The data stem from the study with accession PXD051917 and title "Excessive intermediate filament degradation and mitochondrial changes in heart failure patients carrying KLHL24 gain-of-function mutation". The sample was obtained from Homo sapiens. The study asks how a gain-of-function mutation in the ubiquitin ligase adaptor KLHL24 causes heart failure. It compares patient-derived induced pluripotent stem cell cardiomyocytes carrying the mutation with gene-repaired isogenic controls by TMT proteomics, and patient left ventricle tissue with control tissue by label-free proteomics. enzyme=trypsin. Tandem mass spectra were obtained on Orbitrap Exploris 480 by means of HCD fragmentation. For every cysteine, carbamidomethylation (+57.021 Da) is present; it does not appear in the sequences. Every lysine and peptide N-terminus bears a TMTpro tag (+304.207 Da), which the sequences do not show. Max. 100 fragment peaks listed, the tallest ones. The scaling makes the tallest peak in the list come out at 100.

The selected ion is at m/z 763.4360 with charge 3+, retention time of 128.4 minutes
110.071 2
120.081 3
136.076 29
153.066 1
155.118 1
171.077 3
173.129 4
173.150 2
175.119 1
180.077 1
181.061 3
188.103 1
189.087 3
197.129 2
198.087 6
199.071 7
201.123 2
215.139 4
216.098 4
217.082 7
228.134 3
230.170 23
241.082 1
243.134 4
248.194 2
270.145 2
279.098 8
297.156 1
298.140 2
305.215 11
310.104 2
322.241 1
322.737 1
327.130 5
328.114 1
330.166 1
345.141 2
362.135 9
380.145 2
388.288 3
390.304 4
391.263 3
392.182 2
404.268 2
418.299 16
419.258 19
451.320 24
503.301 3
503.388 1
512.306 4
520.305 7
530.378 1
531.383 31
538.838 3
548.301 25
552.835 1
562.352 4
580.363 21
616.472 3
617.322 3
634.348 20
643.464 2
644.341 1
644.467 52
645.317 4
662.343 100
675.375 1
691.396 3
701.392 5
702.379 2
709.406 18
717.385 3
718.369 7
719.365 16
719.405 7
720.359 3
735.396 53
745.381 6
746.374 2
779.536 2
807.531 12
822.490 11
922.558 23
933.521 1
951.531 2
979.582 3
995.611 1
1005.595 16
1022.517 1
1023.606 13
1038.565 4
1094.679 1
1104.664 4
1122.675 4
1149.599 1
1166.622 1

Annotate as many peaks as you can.
644.47 [b3+]; 531.38 [b2+]; 136.08 [immonium Y]; 451.32 [y1+]; 922.56 [b5+]; 580.36 [y2+]; 709.41 [y3+]; 1005.60 [b6-H2O+]; 418.30 [b1+]; 1023.61 [b6+]; 807.53 [b4+]; 305.22 [cleaved tag]; 822.49 [y4+]; 362.14 [internal YDT-H2O]; 327.13 [internal QSE-H2O]; 1122.68 [b7+]; 1104.66 [b7-H2O+]; 562.35 [y2-H2O+]; 1038.57 [y6+]; 390.30 [a1+]; 691.40 [y3-H2O+]; 616.47 [a3+]; 951.53 [y5+]; 345.14 [internal QSE]; 392.18 [internal LYD]; 779.54 [a4+]; 380.15 [internal YDT]; 995.61 [a6+]; 330.17 [internal SEL]; 503.39 [a2+]; 1166.62 [y7+]; 1149.60 [y7-NH3+]; 933.52 [y5-H2O+]; 1094.68 [a7+]

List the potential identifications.
LLLYDTVQSELEEK - secure